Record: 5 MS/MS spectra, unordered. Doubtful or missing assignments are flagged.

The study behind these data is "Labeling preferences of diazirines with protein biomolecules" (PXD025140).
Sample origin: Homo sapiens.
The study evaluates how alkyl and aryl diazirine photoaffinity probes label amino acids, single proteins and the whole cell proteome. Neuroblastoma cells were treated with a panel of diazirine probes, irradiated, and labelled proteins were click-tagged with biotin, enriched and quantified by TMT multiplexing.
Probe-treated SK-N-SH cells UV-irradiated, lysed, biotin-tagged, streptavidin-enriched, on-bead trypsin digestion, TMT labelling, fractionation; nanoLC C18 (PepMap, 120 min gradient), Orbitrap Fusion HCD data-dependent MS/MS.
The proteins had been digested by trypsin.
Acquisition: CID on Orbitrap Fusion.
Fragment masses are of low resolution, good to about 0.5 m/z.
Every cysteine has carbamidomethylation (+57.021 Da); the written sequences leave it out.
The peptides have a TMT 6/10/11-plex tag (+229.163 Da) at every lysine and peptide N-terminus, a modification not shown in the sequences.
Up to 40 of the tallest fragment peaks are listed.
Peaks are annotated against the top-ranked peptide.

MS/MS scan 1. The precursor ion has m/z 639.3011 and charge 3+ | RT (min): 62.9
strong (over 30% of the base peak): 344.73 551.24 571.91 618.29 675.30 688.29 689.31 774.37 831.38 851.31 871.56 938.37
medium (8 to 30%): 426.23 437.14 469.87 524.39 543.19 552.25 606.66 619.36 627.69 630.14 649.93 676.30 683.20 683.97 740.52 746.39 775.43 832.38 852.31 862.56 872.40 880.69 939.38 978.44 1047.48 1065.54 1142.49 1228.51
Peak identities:
437.14  y3 +FDR
551.24  y4 +N
688.29  y5 +H
344.73  y5++
851.31  y6 +Y
426.23  y6++
938.37  y7 +S
469.87  y7++
543.19  y8++ +F
1142.49  y9 +G
571.91  y9++
649.93  y11++ +GV
618.29  b3 +WSD
675.30  b4 +G
774.37  b5 +V
831.38  b6 +G
978.44  b7 +F
1065.54  b8 +S
1228.51  b9 +Y
683.20  b10++ +H
740.52  b11++ +N
871.56  b13++ +FD
1047.48  b8-H2O
524.39  b8-H2O++
862.56  b13-H2O++
746.39  a5
552.25  y4 isotope
619.36  b3 isotope
676.30  b4 isotope
689.31  y5 isotope
775.43  b5 isotope
832.38  b6 isotope
852.31  y6 isotope
939.38  y7 isotope
Leading candidate: WSDGVGFSYHNFDR
ID confidence: 0.99
PTMs: only the fixed ones | Mass error: -1.9 ppm | Matched intensity: 91% | Backbone bonds with an ion: 10 of 13 | Neutral mass: 1914.881 Da

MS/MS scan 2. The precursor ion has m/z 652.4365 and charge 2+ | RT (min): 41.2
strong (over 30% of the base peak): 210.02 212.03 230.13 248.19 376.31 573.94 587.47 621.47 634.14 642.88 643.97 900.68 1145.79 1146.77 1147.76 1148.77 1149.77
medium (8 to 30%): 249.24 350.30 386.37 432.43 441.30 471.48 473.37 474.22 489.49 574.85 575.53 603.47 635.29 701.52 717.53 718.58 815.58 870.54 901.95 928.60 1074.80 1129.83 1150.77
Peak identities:
376.31  y1 +K
603.47  y4 +LGG
717.53  y6 +GG
587.47  b1 +K
701.52  b3 +GG
928.60  b6 +LGG
473.37  y3-NH3
718.58  y6 isotope
Leading candidate: KGGLGGK
ID confidence: 0.80
Other candidates: something unlisted, probability 0.20
Neutral mass: 1302.858 Da

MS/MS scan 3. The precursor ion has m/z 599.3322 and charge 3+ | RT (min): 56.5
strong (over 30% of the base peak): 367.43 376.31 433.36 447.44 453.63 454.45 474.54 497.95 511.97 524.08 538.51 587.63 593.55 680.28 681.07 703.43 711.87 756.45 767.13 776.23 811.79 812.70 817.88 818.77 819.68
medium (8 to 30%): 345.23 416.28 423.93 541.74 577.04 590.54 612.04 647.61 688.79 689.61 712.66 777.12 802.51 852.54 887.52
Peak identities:
703.43  y7
433.36  y13+++
756.45  b6
447.44  b7++ +H
497.95  b8++ +T
612.04  b10++ +VE
647.61  b11++ +A
711.87  b13++ +AG
776.23  b14++ +E
811.79  b15++ +A
802.51  y8 or b15-H2O++
593.55  p-H2O+++
Leading candidate: LVGSGLHTVEAAGEAR
ID confidence: 0.75
Other candidates: something unlisted, probability 0.25
Neutral mass: 1794.975 Da

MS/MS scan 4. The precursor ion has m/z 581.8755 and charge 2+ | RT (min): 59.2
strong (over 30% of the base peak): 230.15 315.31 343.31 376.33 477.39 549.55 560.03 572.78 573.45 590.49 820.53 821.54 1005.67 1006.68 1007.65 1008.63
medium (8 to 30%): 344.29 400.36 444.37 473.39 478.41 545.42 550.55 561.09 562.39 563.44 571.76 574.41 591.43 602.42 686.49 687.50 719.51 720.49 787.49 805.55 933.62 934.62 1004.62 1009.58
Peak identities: nothing assigned
Leading candidate: no confident match
Neutral mass: 1161.736 Da

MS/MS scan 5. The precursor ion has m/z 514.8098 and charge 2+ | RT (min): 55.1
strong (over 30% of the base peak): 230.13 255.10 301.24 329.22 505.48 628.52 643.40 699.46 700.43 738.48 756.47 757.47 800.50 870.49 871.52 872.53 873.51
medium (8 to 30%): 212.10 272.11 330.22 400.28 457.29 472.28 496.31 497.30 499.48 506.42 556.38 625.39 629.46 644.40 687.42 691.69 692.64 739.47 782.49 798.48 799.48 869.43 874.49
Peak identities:
272.11  y2 +PR
329.22  y3 +G
400.28  y4 +A
556.38  y5 +R
301.24  b1 +A
629.46  b4 +ATR
505.48  p-H2O++
Leading candidate: AATRAGPR
ID confidence: 0.70
Other candidates: something unlisted, probability 0.30
Neutral mass: 1027.605 Da